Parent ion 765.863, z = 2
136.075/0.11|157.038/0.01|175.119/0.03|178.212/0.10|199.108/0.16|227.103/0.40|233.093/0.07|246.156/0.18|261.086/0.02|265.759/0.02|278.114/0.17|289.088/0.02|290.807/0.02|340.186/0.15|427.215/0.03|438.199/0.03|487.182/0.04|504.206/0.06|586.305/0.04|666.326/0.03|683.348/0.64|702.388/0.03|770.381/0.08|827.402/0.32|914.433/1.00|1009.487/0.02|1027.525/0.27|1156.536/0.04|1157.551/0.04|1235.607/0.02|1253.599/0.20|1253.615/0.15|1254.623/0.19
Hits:
1) YNPEISGSPPQDAR (very high)
Share of listed intensity explained: 87%
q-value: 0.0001
Source protein: Division abnormally delayed protein (LOC113492872, A0A7E5VDJ7)
Position in protein: 434-447
Residues the ladder does not order: Y1-N2, P3-E4, P9-D12
Fragment ions: imm. Y = 136.075, y1 = 175.119, PE-CO internal = 199.108, PE internal = 227.103, y2 = 246.156, b2-NH3 = 261.086, b2 = 278.114, PEI internal = 340.186, PPQD internal = 438.199, b4-NH3 = 487.182, b4 = 504.206, y6-NH3 = 666.326, y6 = 683.348, y7 = 770.381, y8 = 827.402, y9 = 914.433, y10 = 1027.525, y12-H2O = 1235.607, y12 = 1253.615, y12 M+1 = 1254.623

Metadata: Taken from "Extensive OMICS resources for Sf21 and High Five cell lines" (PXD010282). Organisms in this study: Spodoptera frugiperda and Trichoplusia ni. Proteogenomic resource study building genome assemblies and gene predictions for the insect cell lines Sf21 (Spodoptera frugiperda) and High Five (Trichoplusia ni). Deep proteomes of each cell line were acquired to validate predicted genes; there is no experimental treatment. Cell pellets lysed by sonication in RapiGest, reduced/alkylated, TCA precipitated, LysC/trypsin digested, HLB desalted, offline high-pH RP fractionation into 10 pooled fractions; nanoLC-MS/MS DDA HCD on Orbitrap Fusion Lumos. Conditions of this sample: strain: High Five; material: cells; extract: tryptic peptides, high pH reversed-phase prefractionated; method: MaxQuant Andromeda peak list, HCD FTMS. The proteins had been digested by trypsin. Processing: isotope clusters collapsed and converted to charge 1; other peaks left as measured.